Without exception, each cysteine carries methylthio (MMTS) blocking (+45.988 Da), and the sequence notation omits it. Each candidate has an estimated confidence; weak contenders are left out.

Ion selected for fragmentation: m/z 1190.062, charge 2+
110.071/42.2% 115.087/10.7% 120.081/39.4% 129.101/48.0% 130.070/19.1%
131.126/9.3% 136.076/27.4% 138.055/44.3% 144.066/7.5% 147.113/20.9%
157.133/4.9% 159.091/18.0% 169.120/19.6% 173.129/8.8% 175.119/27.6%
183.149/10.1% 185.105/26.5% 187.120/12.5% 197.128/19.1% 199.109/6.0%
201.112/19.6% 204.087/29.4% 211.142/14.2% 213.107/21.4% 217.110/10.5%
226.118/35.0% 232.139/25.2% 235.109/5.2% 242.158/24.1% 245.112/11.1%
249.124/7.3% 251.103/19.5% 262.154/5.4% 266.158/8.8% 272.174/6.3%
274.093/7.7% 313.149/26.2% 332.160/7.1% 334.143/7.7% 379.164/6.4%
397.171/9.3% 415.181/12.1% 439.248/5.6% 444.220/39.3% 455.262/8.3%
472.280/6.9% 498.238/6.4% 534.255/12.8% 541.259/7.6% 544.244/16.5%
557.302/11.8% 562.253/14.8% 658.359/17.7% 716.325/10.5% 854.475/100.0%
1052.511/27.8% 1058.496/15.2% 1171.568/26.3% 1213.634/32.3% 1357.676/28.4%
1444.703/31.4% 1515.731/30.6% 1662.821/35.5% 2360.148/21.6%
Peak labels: y1 (175.119); y2 (232.139); y4 (444.220); y5 (557.302); y6 (658.359); y8 (854.475); y11 (1213.634); y13 (1357.676); y14 (1444.703); y15 (1515.731); y16 (1662.821); a3 (334.143); SPF internal (332.160); immonium F (120.081)
First choice: MTEGQGIFASGSPFDPVTLPDGR
How sure: 99%
Modified residues: none
Formula: C104H159N27O35S
Monoisotopic mass: 2378.1213 Da
Explained intensity: 35%
Bond coverage: 11 of 22
Order not fixed by the main ion series: M1-I7, G11-S12, P13-D15, P16-V17, P20-D21

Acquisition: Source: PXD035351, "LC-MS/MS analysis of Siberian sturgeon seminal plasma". Taxon: Acipenser baerii. Conditions of this sample: material: seminal plasma; treatment: LH-RH injection. Digestion protease: trypsin. Source instrument: Orbitrap Exploris 480.